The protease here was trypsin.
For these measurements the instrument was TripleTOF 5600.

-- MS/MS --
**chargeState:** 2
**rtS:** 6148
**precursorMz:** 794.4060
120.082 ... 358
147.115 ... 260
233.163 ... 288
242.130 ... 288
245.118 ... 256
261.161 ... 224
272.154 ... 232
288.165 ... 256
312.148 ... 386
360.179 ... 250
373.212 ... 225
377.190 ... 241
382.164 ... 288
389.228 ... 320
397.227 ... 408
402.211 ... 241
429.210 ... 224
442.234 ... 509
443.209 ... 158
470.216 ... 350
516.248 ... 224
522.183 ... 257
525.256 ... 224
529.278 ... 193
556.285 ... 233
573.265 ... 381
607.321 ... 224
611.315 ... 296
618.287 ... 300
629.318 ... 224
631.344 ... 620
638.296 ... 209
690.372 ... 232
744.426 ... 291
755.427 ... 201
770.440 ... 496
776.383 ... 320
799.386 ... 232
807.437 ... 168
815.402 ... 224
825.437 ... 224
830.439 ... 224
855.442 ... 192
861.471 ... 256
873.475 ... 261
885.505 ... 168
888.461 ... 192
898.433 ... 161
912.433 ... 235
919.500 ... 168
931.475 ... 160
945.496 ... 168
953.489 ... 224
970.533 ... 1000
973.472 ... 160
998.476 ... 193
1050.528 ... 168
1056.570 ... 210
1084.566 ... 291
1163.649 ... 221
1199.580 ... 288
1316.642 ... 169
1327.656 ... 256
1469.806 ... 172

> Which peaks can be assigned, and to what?
y1 at 147.115, y6 at 631.344, y7 at 744.426, y8 at 873.475, y9 at 970.533, y10 at 1084.566, y12 at 1327.656, b2 at 261.161, b3 at 389.228, b5 at 618.287, b11 at 1199.580, y8-H2O at 855.442, y9-NH3 at 953.489, a2 at 233.163, immonium F at 120.082

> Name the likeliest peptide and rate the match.
FLQDNPEIGNALEK, 99%

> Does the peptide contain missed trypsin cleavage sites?
Count: 0.

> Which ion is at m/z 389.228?
The annotation at m/z 389.228 is b3, which stands for the first 3 residues (FLQ), charge 1+.

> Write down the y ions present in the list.
y1, y6, y7, y8, y9, y10 and y12.